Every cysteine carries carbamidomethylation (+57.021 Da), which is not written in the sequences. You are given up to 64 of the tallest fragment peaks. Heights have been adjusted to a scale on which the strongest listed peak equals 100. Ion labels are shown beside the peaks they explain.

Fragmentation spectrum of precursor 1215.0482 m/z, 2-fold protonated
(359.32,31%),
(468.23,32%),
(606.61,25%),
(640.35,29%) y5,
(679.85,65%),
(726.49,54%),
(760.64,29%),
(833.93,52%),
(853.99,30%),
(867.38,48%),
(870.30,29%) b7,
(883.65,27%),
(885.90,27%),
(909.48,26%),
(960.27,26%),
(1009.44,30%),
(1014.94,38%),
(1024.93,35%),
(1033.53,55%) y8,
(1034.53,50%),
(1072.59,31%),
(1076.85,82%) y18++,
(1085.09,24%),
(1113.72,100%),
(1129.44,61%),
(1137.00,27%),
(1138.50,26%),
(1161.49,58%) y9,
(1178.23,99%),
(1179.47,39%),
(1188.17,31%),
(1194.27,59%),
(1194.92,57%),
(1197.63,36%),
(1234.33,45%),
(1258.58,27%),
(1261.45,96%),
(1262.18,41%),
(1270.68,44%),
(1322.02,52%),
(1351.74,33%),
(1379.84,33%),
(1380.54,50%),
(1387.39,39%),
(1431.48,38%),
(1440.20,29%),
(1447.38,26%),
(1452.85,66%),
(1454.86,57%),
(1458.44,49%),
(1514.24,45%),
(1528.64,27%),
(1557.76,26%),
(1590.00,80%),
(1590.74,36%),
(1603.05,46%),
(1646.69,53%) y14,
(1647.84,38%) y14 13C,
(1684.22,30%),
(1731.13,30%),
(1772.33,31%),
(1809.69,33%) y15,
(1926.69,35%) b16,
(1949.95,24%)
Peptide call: NYVDQYSEVAVQMMMHMQPK
Assignment confidence: fairly confident
Close rivals: none in contention
Formula: C104H161N27O32S4
Monoisotopic mass: 2428.0684 Da
Share of listed intensity explained: 15%
Bonds covered: 8 of 19
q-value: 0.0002
Observed mass: 2428.082 Da

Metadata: This one is from Rattus norvegicus. Recorded for this sample: strain: Brown Norway; material: retina. Digestion protease: trypsin. Acquisition was done on LTQ Orbitrap Velos. The fragment scans are low resolution (about ±0.5 m/z).